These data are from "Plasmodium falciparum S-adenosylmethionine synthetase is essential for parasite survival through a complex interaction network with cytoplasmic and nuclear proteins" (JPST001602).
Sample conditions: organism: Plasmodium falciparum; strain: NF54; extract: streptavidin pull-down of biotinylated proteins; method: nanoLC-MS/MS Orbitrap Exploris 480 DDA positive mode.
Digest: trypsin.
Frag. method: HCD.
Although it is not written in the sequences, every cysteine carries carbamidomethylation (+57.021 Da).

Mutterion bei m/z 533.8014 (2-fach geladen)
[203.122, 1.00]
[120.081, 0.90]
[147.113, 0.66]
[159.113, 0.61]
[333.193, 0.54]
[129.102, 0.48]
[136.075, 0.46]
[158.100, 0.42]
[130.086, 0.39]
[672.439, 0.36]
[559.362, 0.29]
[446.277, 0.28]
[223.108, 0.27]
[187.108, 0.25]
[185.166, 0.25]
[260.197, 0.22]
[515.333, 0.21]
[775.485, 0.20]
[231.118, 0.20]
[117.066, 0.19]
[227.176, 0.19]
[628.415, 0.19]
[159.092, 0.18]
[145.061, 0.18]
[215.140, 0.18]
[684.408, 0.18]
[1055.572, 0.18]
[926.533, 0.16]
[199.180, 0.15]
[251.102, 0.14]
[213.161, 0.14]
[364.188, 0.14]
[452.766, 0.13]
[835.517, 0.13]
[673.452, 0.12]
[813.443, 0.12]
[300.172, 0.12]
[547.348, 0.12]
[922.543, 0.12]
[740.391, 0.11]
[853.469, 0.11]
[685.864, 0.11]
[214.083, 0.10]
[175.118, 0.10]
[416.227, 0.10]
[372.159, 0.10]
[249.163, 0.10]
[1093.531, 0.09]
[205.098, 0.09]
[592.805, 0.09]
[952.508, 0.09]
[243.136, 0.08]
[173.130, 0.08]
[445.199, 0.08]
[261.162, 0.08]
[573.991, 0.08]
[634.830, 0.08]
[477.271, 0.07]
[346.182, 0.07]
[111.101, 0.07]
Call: GSSYLIIWK, probability 0.99
Formula: C52H79N11O13
Backbone bonds with an ion: 6 of 8
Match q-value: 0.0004
Precursor neutral mass: 1065.588 Da
Order not shown by the fragments: G1-S2, Y4-L5
Annotated peaks:
y1	147.113
y2	333.193
y1-H2O	129.102
immonium Y	136.075
y1-NH3	130.086
y4	559.362
y3	446.277
a2	117.066
immonium W	159.092
b2	145.061
int(SYL)	364.188
y7-H2O(2+)	452.766
y6	835.517
y7	922.543
b3-H2O	214.083
int(SYLI)	477.271